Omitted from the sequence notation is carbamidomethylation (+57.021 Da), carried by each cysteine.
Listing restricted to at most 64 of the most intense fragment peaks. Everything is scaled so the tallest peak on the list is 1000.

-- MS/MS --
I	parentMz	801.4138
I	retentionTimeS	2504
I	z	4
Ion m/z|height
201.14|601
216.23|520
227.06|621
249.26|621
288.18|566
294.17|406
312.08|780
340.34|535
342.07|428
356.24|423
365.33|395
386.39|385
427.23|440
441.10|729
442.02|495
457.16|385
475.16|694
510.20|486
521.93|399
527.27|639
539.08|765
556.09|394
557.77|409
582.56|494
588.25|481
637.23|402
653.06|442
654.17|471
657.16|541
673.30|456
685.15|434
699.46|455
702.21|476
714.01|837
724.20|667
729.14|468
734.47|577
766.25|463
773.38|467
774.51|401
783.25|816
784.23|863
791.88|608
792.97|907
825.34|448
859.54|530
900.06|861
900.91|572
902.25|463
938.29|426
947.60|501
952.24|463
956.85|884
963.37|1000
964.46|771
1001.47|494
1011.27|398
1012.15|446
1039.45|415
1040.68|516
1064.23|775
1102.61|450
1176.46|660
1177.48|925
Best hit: KINSTNAAYLSQLTDGVHLHTLTAPDEHR
Certainty: 0.99
Mods: none
Elemental formula: C138H220N42O46
Error: +2.9 ppm
Intensity explained: 26%
Bonds covered: 14 of 28
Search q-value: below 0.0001
Observed mass: 3201.626 Da
Order taken from the database: K1-A7, A8-Y9, S11-L13, T14-D15, G16-L19, H28-R29
Fragment matches:
312.08: y2
365.33: b7++
441.10: y3
556.09: y4
653.06: y5
724.20: y6
791.88: y14++
825.34: y7
900.06: y16++
938.29: y8
963.37: b9
964.46: b9 isotope
1039.45: y9
1064.23: y19++
1176.46: y10

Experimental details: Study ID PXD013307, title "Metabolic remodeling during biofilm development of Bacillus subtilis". The sample was prepared from Bacillus subtilis subsp. subtilis NCIB 3610 = ATCC 6051 = DSM 10. Sample details: strain: NCIB 3610; material: pellicle biofilm cells; time: 32 h. Enzyme: trypsin. Fragmentation method: HCD. Fragments were measured at unit resolution, so match them within 0.5 m/z.